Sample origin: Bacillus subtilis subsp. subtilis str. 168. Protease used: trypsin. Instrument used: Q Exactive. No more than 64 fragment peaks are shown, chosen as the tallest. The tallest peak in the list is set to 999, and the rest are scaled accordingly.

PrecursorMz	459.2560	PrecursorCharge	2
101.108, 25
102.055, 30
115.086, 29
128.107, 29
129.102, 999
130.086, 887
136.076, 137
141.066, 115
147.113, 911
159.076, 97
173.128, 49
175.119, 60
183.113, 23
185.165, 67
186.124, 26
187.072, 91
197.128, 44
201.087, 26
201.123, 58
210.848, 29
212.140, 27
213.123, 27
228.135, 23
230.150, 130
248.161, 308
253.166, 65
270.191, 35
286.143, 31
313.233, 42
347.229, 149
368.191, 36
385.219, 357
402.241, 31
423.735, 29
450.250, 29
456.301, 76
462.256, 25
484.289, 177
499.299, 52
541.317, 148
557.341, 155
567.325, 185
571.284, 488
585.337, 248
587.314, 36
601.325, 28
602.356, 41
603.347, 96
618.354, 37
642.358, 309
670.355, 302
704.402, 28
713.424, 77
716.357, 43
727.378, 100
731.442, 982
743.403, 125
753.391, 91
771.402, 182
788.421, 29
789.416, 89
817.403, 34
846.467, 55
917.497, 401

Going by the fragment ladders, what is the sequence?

Precursor: m/z 459.2560; charge: 2+; neutral mass: 916.497 Da.

y series (read from the C-terminus; start 19.018, water plus a proton):
y1 147.113: +128.095 = K
y2 248.161: +101.048 = T
y3 347.229: +99.068 = V
y4 462.256: +115.027 = D
y5 618.354: +156.098 = R
y6 731.442: +113.088 = L/I
y7 846.467: +115.025 = D
What is left from the last y ion to MH+: 71.04 = A

Beginning at a proton (1.007), read the b ions from the N-terminus:
b? 187.072: +186.065 = a gap (could be W, or A + D, or E + G, in either order)
b? 571.284: +384.212 = residues not identified by this step
b? 670.355: +99.071 = V
b? 771.402: +101.047 = T
Last b ion to MH+ minus water: 128.09 = K

Matched to ADIRDVTK, 916.498 Da calc. The masses do not tell L from I, so that choice is not read from the ladders.

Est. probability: 99%
Peak annotations: 101.108 is K immonium | 129.102 is y1-H2O | 130.086 is y1-NH3 | 147.113 is y1 | 159.076 is a2 | 173.128 is internal VT-CO | 183.113 is internal VT-H2O | 187.072 is b2 | 201.123 is internal VT | 230.150 is y2-H2O | 248.161 is y2 | 270.191 is internal IR | 286.143 is b5 2+ | 347.229 is y3 | 385.219 is internal DIR | 423.735 is y7 2+ | 450.250 is prec-H2O 2+ | 462.256 is y4 | 484.289 is internal IRDV | 571.284 is b5 | 601.325 is y5-NH3 | 618.354 is y5 | 642.358 is a6 | 670.355 is b6 | 713.424 is y6-H2O | 731.442 is y6 | 743.403 is a7 | 753.391 is b7-H2O | 771.402 is b7 | 846.467 is y7